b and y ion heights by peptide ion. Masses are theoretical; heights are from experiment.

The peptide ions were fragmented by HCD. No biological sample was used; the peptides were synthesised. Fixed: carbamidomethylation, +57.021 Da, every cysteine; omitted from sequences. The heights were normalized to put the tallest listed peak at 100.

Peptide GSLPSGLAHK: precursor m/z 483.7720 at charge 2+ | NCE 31
145.061	4	b2
147.113	16	y1
258.145	6	b3
284.172	9	y2
355.198	100	b4
355.203	100	y7^2+
355.209	100	y3
411.745	11	y8^2+
525.314	7	y5
612.346	16	y6
709.399	99	y7

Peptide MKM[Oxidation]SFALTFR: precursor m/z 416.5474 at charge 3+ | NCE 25
175.119	10	y1
212.121	6	y3^2+
260.143	2	b2
268.663	9	y4^2+
304.182	1	y5^2+
321.143	3	b5^2+
322.187	20	y2
356.661	3	b6^2+
407.178	2	b3
413.204	1	b7^2+
423.235	100	y3
494.210	3	b4
536.319	67	y4
558.797	9	y9^2+
607.356	37	y5
641.279	7	b5
712.316	22	b6
754.425	1	y6
825.400	1	b7
841.457	2	y7
988.492	1	y8

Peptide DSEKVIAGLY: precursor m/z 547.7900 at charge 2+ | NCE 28
182.081	100	y1
203.066	3	b2
295.165	12	y2
332.109	1	b3
352.187	2	y3
372.200	1	b7^2+
400.711	4	b8^2+
423.224	3	y4
457.253	1	b9^2+
460.204	3	b4
536.308	1	y5
559.272	10	b5
672.356	15	b6
743.393	9	b7
763.471	3	y7
800.415	73	b8
892.514	4	y8
913.499	43	b9